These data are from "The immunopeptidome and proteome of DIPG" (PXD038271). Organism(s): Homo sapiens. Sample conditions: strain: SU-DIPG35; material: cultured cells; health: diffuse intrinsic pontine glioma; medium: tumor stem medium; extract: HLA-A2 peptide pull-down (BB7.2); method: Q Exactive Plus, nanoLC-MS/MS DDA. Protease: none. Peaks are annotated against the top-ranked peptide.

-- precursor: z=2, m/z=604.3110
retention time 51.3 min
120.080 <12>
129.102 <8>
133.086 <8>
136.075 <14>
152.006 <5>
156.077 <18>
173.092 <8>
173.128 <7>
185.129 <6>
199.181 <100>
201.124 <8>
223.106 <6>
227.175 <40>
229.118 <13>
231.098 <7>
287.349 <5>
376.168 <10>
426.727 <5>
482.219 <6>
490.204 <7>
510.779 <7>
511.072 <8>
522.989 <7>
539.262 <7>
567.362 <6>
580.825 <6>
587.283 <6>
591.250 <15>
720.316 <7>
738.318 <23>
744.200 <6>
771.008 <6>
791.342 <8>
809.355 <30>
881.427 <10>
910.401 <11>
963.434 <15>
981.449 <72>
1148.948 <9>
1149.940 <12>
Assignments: {"120.080": "immonium F", "136.075": "immonium Y", "156.077": "y1", "173.092": "AT internal", "185.129": "IA internal", "199.181": "a2", "227.175": "b2", "482.219": "y9-18(2+)", "490.204": "y4", "591.250": "y5", "720.316": "y6-18", "738.318": "y6", "791.342": "y7-18", "809.355": "y7", "910.401": "y8", "963.434": "y9-18", "981.449": "y9"}
Shortlist: {"LIATAFTNGYH": "99%"}
Modifications: none | Formula: C56H82N14O16 | Theoretical neutral mass: 1206.6033 Da | Mass error: +3.4 ppm | Intensity explained: 70% | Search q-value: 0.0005 | Neutral mass: 1206.607 Da | Order not fixed by the main ion series: N8-Y10